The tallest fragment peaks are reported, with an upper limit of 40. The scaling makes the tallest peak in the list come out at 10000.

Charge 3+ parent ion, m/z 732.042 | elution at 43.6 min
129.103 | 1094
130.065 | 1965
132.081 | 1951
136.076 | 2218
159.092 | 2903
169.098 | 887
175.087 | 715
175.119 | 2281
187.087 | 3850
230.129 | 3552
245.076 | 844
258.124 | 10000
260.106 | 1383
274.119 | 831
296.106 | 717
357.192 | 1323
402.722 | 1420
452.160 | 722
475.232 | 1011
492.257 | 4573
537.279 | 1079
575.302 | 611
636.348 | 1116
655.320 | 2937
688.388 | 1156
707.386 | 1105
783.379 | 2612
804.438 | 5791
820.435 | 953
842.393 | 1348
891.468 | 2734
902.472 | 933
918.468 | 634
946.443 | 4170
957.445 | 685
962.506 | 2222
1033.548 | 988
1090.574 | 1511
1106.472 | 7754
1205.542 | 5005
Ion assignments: {"175.119": "y(1)", "537.279": "y(4)", "636.348": "y(5)", "707.386": "y(6)", "804.438": "y(7)", "402.722": "y(7) 2+", "891.468": "y(8)", "962.506": "y(9)", "1033.548": "y(10)", "1090.574": "y(11)", "918.468": "b(7)", "136.076": "immonium Y", "159.092": "immonium W"}
First choice: EYRKP[Oxidation]IDWGAASPAVQSFR, probability 40%; else EYRKPIDW[Oxidation]GAASPAVQSFR, probability 30%; else none of these, probability 30%
These differ only in where the modification sits.
Measured neutral mass: 2193.104 Da

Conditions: The sample was prepared from Homo sapiens. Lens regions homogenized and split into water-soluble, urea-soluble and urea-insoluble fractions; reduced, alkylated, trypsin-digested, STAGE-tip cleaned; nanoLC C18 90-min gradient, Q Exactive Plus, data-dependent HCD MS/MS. Sample details: material: lens fiber cells; extract: urea-insoluble fraction; lens region: cortex. Digestion was done with trypsin. Spectra were acquired by HCD fragmentation.